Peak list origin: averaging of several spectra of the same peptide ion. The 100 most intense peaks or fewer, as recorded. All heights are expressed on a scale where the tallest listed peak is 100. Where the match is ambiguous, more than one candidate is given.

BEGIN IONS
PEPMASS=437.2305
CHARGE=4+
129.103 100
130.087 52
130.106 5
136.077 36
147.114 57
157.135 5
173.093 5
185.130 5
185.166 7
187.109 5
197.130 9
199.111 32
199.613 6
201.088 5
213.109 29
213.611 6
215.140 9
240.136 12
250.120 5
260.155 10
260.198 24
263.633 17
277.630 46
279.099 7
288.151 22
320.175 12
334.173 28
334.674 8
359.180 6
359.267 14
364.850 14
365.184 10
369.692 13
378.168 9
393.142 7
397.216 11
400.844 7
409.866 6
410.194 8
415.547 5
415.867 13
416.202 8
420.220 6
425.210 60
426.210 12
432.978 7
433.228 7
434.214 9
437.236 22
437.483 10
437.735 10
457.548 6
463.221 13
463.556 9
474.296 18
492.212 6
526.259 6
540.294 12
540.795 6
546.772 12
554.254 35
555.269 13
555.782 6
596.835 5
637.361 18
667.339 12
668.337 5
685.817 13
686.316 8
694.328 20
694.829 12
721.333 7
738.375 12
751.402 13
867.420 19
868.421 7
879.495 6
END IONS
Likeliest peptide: RMHELAEKNYDVIK - 0.99
Protein match: Threonine--tRNA ligase (thrS, P0A8M3); Protein positions: 123-136
Fragment annotation: y1+ 147.11 | y2+ 260.20 | y3+ 359.27 | y4+ 474.30 | y5+ 637.36 | y6+ 751.40 | y7+ 879.50 | y9++ 540.29 | y10++ 596.84 | b2+ 288.15 | b3+ 425.21 | b3++ 213.11 | b4+ 554.25 | b4++ 277.63 | b5+ 667.34 | b5++ 334.17 | b6+ 738.38 | b6++ 369.69 | b7+ 867.42 | b7++ 434.21 | b11++ 694.33 | b11+++ 463.22 | y1-H2O+ 129.10 | y1-NH3+ 130.09 | b9-NH3++ 546.77 | b11-NH3++ 685.82 | a2+ 260.16 | a3+ 397.22 | a4+ 526.26 | precursor-NH3++++ 432.98 | precursor++++ 437.24 | int LA-CO 157.14 | int AE-CO 173.09 | int LA 185.13 | int AE 201.09 | int YD 279.10 | int YDV 378.17 | int NYD 393.14 | int NYDV 492.21 | imm Y 136.08 | y1-H2O+ 13C 130.11 | b3++ 13C 213.61 | b5++ 13C 334.67 | b3+ 13C 426.21 | precursor-NH3++++ 13C 433.23 | precursor++++ 13C 437.48 | precursor++++ 13C2 437.74 | b11+++ 13C 463.56 | y9++ 13C 540.80 | b5+ 13C 668.34 | b11-NH3++ 13C 686.32 | b11++ 13C 694.83 | b7+ 13C 868.42

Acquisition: Sample origin: Escherichia coli. The technique used to fragment the peptides was HCD.